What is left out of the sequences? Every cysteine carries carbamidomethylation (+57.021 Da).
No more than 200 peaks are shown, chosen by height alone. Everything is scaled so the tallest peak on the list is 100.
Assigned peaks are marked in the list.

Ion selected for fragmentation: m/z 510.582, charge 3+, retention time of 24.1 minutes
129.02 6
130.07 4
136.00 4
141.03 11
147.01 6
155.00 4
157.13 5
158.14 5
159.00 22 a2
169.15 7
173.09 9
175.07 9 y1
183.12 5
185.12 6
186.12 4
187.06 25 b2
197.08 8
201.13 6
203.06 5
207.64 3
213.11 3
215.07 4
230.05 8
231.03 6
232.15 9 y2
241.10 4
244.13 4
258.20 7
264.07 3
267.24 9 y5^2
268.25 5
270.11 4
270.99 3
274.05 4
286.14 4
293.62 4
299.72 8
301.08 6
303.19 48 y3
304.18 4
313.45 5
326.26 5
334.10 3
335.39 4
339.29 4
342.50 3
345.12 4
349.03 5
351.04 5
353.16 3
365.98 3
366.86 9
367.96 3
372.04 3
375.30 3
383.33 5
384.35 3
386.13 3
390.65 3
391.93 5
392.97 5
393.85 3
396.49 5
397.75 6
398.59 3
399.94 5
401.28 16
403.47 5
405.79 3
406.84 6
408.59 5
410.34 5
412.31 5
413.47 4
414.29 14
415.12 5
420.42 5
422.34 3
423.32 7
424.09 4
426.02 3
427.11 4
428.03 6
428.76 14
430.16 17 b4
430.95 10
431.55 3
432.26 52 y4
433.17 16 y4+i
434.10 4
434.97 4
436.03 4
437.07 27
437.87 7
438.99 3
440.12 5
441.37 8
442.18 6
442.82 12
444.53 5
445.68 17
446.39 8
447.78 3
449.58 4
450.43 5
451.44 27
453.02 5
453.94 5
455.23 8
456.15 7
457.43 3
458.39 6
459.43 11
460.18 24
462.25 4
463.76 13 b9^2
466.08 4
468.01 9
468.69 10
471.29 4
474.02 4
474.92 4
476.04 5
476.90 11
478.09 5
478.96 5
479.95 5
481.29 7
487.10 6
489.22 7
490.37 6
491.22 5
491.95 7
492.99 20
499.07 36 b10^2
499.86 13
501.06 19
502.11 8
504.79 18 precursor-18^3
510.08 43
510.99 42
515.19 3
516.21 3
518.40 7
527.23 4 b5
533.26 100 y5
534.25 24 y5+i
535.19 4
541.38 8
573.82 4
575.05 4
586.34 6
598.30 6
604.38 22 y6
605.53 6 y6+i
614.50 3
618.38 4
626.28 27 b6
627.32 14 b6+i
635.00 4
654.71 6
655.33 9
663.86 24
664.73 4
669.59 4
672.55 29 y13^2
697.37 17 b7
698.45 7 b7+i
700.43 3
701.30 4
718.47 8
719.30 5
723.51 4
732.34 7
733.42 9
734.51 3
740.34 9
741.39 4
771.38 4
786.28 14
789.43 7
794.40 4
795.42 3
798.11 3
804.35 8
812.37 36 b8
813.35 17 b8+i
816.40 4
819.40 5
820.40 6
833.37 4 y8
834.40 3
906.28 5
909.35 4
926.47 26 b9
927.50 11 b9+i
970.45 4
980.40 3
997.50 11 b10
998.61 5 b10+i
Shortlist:
1. GESRPVADNATEAGR, probability 0.99
Modified residues: none
Theoretical neutral mass: 1528.7230 Da
Share of listed intensity explained: 36%
Precursor neutral mass: 1528.724 Da
Order not fixed by the main ion series: G1-E2, S3-R4

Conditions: The peptides result from digestion with trypsin. Spectra from Orbitrap Fusion, fragmentation method HCD. Fragment m/z values are accurate only to about 0.5.